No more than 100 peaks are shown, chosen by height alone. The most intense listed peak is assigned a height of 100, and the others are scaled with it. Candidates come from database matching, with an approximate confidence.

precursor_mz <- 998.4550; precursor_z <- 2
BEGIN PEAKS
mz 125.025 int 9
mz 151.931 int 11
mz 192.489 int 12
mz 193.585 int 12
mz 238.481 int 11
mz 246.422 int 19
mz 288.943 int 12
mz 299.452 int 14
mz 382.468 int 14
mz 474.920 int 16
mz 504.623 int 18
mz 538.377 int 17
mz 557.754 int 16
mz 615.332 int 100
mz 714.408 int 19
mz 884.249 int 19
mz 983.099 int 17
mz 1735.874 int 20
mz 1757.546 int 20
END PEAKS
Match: GTFETGQEDSTEVPEELK
Confidence: uncertain, 60%
Precursor neutral mass: 1994.895 Da
Marked peaks:
y5: 615.332
y6 +V: 714.408

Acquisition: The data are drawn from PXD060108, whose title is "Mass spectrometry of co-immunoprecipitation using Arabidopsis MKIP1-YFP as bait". Sample from Arabidopsis thaliana. Soluble leaf proteins immunoprecipitated with anti-YFP µMACS beads; TCA precipitation, microwave trypsin digestion, optional Phoenix cleanup; nanoAcquity C18 90-min gradient, Q Exactive DDA top12 HCD; MaxQuant. Conditions of this sample: strain: Col-0; extract: anti-YFP co-immunoprecipitate. Digest: trypsin. Recorded on Q Exactive. Processing: isotope clusters collapsed and converted to charge 1; other peaks left as measured.